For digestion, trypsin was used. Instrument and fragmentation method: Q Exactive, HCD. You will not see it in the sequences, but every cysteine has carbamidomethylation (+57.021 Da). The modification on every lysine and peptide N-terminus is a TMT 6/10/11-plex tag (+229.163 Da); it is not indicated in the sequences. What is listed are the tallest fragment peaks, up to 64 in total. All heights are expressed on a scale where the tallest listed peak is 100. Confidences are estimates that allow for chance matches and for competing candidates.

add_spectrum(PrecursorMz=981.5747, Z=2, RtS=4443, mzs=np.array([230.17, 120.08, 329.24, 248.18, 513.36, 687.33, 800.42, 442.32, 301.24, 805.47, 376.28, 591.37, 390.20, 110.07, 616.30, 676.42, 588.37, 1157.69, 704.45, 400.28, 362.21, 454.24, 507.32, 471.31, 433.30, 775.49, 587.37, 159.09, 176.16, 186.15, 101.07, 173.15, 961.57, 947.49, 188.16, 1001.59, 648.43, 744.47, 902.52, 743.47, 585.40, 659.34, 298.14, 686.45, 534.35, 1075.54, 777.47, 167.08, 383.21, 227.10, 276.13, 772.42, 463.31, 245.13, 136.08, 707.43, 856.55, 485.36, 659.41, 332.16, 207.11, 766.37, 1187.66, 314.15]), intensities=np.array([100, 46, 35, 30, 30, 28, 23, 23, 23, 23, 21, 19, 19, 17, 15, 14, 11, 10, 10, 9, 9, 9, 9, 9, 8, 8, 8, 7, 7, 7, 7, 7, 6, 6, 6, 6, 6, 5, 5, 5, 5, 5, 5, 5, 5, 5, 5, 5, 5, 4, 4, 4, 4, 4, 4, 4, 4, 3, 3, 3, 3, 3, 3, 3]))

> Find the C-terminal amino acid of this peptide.
Lysine, symbol K.

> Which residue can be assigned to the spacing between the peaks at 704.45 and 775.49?
Peak-to-peak difference 71.04; matches alanine (A), residue mass 71.04.

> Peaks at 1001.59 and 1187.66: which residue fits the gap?
The gap equals 186.07 and corresponds to tryptophan (W), which has a residue mass of 186.08.

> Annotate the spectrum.
136.08 (Y immonium), 159.09 (W immonium), 230.17 (cleaved tag), 301.24 (a1), 329.24 (b1), 376.28 (y1), 383.21 (int. PVW), 433.30 (y2), 442.32 (b2), 454.24 (int. PVWA), 485.36 (a3), 513.36 (b3), 534.35 (y3), 591.37 (y4), 648.43 (a4), 676.42 (b4), 704.45 (y5), 775.49 (y6), 777.47 (a5), 805.47 (b5), 902.52 (b6), 961.57 (y7), 1001.59 (b7), 1157.69 (y9), 1187.66 (b8)

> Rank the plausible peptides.
VLAYEPVWAIGTGK (prob. 99%)

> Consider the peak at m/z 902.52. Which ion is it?
At m/z 902.52 the ion is b6, which denotes the first 6 residues (VLAYEP), charge 1+.

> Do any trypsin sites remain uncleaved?
None present.